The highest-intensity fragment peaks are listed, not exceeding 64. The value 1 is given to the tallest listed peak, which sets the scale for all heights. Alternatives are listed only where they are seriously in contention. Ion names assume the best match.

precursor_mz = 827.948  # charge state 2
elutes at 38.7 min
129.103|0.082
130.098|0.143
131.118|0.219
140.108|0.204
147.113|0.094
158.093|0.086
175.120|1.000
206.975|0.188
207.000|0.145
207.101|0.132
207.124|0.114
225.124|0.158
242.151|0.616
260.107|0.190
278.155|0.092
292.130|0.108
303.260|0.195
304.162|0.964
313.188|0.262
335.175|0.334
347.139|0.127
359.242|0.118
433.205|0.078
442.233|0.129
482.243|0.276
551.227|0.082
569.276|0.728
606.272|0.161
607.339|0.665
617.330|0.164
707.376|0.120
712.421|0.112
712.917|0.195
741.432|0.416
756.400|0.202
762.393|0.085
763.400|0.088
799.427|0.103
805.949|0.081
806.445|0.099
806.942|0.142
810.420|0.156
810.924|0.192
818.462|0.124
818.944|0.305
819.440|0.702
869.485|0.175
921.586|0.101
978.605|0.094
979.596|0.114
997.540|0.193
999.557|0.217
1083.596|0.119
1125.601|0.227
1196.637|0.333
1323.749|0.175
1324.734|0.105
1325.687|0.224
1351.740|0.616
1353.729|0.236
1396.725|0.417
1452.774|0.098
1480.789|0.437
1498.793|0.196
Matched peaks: [(158.093, "y(1)-NH3"), (175.120, "y(1)"), (225.124, "b(2)-NH3"), (242.151, "b(2)"), (304.162, "y(2)"), (313.188, "b(3)"), (433.205, "y(3)"), (442.233, "b(4)"), (607.339, "y(9)++"), (617.330, "y(4)"), (707.376, "y(11)++"), (756.400, "y(5)-NH3"), (762.393, "y(12)-H2O++"), (818.944, "p-H2O++"), (819.440, "p-NH3++"), (869.485, "y(6)-NH3"), (997.540, "y(7)-NH3"), (1125.601, "y(8)-NH3"), (1196.637, "y(9)-NH3"), (1323.749, "a(11)"), (1325.687, "y(10)-NH3"), (1351.740, "b(11)"), (1396.725, "y(11)-NH3"), (1480.789, "b(12)")]
What it could be:
#1 LQAEAQQLRK[Propionyl]EER - 90%
Theoretical neutral mass: 1653.8798 Da
Cleavages seen: 7 of 12
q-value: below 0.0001
Taxon: Homo sapiens
Precursor neutral mass: 1653.881 Da
Residues the ladder does not order: L1-Q2, A5-R9

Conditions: Origin (species): Homo sapiens. Experimental condition: strain: U2OS; material: cells (histone gel bands from total extract). Protease for the digest: trypsin. The measurements used Q Exactive HF as the mass spectrometer and HCD for fragmentation.